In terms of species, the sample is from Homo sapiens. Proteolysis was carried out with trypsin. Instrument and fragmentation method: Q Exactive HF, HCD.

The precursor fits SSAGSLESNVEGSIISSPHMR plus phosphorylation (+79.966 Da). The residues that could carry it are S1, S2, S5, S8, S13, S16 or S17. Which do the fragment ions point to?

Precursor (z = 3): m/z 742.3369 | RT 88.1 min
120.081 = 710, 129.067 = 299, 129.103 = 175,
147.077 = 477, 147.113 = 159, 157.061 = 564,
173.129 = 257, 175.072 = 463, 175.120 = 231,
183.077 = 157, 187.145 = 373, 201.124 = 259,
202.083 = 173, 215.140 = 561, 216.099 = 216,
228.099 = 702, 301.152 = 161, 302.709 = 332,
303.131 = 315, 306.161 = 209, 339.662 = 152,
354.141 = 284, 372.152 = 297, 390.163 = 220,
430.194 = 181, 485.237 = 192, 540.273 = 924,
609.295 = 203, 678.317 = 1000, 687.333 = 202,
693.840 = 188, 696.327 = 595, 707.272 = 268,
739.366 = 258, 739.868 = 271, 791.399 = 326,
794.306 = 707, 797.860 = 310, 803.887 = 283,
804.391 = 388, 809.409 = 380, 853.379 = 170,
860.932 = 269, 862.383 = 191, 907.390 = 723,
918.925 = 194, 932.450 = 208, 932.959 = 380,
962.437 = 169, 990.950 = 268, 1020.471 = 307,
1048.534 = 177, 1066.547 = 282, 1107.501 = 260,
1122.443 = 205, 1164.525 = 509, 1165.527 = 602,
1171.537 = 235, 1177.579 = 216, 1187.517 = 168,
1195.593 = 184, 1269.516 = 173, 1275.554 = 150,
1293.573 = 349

It is S17, and not S16, that fits y5^2 at 354.141 and y5 at 707.272. y6 at 794.306, y7 at 907.390 and y8 at 1020.471 will fit S17 but will not fit S13. The fragment evidence, y6 at 794.306, y7 at 907.390 and y10 at 1164.525, agrees with S17 but not with S8. It is on S17, making the peptide SSAGSLESNVEGSIISS(+79.97)PHMR.

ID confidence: 99%
Identified fragments: 175.120: y1, 306.161: y2, 540.273: y4, 707.272: y5, 354.141: y5^2, 794.306: y6, 907.390: y7, 1020.471: y8, 1107.501: y9, 1164.525: y10, 1293.573: y11, 175.072: b2, 303.131: b4, 390.163: b5, 609.295: y5-H3PO4, 696.327: y6-H3PO4, 809.409: y7-H3PO4, 1066.547: y10-H3PO4, 1195.593: y11-H3PO4, 1275.554: y11-H2O, 157.061: b2-H2O, 228.099: b3-H2O, 372.152: b5-H2O, 485.237: b6-H2O, 1187.517: b13-H2O, 147.077: a2, 129.067: int(AG), 173.129: int(SL-CO), 201.124: int(SL), 202.083: int(SN), 216.099: int(SAG), 301.152: int(SNV), 430.194: int(ESNV), 1165.527: y10 iso1